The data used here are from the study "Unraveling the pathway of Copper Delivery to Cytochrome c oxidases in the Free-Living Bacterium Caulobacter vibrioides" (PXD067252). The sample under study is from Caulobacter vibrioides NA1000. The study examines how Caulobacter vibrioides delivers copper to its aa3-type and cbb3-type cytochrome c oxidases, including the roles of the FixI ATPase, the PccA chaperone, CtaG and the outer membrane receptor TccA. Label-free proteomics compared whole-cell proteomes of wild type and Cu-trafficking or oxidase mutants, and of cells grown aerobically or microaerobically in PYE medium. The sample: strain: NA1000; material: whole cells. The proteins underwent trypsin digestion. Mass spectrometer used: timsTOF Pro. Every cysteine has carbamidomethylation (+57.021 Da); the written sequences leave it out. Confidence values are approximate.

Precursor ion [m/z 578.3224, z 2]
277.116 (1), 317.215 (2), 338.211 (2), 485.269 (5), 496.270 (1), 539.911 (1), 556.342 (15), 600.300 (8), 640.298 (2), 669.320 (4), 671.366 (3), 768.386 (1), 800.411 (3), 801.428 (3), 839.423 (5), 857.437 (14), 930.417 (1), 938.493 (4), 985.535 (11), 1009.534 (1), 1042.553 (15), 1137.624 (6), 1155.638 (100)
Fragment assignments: y3 317.215, y6 556.342, y7 671.366, y8 800.411, y9 857.437, y10 985.535, y11 1042.553, b5 485.269, b6 600.300, b8 768.386, b9 839.423, b10 938.493, b11 1009.534, b11-H2O++ 496.270, precursor 1155.638
Match: LGKGEDPAAVAK (99%)
PTMs: none | Elemental formula: C50H86N14O17 | Calculated monoisotopic mass: 1154.6295 Da | Bond coverage: 10 of 11 | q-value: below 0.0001 | Source protein: Parvulin-like PPIase (CCNA_01971, A0A0H3C975) | Species: Caulobacter vibrioides